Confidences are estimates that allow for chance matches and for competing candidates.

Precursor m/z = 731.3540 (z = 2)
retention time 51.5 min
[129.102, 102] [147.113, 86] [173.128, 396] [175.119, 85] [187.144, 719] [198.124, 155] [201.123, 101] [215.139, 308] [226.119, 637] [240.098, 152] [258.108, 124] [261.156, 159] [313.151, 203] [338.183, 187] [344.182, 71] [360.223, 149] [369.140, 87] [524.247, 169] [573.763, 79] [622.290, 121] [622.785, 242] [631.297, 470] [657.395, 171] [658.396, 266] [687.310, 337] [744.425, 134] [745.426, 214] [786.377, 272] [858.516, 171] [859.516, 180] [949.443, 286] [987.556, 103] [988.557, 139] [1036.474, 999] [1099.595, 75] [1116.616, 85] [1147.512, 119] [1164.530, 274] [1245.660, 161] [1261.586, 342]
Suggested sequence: SLPQSYVYGEYR
Conf.: confident
Competing matches: nothing close
Formula: C67H96N16O21
Backbone bonds with an ion: 9 of 11
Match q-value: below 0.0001
Observed mass: 1460.693 Da
Stretches of unproven order: S1-L2, G9-E10
Identified fragments: 175.119 y1 +R; 338.183 y2 +Y; 524.247 y4 +GE; 687.310 y5 +Y; 786.377 y6 +V; 949.443 y7 +Y; 1036.474 y8 +S; 1164.530 y9 +Q; 1261.586 y10 +P; 631.297 y10++; 201.123 b2 +SL; 1147.512 y9-NH3; 573.763 y9-H2O++; 622.290 y10-H2O++; 622.785 y10-NH3++; 173.128 a2; 198.124 int PQ-CO; 226.119 int PQ; 313.151 int PQS

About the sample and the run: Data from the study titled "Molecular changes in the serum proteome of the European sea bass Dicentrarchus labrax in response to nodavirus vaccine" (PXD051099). Taxon: Dicentrarchus labrax. Experimental condition: material: blood serum. Enzyme: trypsin. Acquired on Orbitrap Exploris 480.